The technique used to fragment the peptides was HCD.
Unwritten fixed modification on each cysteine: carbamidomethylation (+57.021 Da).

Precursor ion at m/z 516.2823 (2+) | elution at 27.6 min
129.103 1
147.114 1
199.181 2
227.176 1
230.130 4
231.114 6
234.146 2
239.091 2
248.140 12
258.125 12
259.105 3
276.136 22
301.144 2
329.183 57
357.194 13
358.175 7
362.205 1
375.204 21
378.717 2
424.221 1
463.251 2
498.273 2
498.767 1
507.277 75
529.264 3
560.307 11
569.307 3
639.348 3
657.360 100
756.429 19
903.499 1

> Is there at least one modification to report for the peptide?
No modification to report.

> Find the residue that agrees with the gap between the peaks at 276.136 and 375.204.
The step is 99.068; valine (V) has residue mass 99.068 and matches it.

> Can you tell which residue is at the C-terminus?
Lysine, symbol K.

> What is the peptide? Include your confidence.
QFVPPTQSK
Match probability: 0.99
Other possibilities: -

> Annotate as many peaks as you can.
| m/z | ion |
|---|---|
| 147.11 | y1 |
| 234.15 | y2 |
| 362.21 | y3 |
| 463.25 | y4 |
| 560.31 | y5 |
| 657.36 | y6 |
| 329.18 | y6++ |
| 756.43 | y7 |
| 378.72 | y7++ |
| 903.50 | y8 |
| 276.14 | b2 |
| 375.20 | b3 |
| 569.31 | b5 |
| 129.10 | y1-H2O |
| 639.35 | y6-H2O |
| 258.13 | b2-H2O |
| 357.19 | b3-H2O |
| 358.18 | b3-NH3 |
| 248.14 | a2 |
| 507.28 | parent-H2O++ |
| 424.22 | int. PPTQ |

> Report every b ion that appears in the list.
b2, b3 and b5.

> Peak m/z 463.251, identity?
m/z 463.251: y4, the last 4 residues (TQSK), charge 1+.